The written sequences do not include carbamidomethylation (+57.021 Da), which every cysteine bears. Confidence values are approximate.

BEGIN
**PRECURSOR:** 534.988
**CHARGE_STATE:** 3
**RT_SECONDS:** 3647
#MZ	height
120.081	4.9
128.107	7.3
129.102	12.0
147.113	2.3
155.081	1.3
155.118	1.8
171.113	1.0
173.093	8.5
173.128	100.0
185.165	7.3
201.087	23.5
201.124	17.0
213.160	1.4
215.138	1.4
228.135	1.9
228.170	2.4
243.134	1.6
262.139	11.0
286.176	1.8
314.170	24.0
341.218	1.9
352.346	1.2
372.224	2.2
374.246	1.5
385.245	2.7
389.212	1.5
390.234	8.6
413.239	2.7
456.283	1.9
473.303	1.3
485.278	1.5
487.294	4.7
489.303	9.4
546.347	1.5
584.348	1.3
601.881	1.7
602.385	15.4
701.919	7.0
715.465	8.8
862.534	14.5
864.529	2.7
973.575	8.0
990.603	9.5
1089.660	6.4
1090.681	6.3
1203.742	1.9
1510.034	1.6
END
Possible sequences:
  TVAELVQFLLVKDK, probability 0.99
Formula: C75H127N17O21
Bond coverage: 11 of 13
Taxon: Homo sapiens
Precursor neutral mass: 1601.942 Da
Annotated peaks: {"120.081": "F immonium", "129.102": "y1-H2O", "147.113": "y1", "171.113": "VA internal", "173.093": "AE-CO internal", "173.128": "a2", "185.165": "LV-CO internal", "201.087": "AE internal", "201.124": "b2", "213.160": "LV internal", "215.138": "EL-CO internal", "228.135": "VQ internal", "228.170": "VK internal", "243.134": "EL internal", "262.139": "y2", "314.170": "AEL internal", "341.218": "LVQ internal", "372.224": "y3-H2O", "374.246": "FLL internal", "390.234": "y3", "413.239": "VAEL internal", "456.283": "LVKD internal", "487.294": "y8-NH3^2", "489.303": "y4", "601.881": "y10^2", "602.385": "y5", "701.919": "y12^2", "715.465": "y6", "862.534": "y7", "973.575": "y8-NH3", "990.603": "y8", "1089.660": "y9"}

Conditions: The sample under study is from Homo sapiens. Peptides were produced with trypsin as the protease. The spectra were recorded with HCD fragmentation.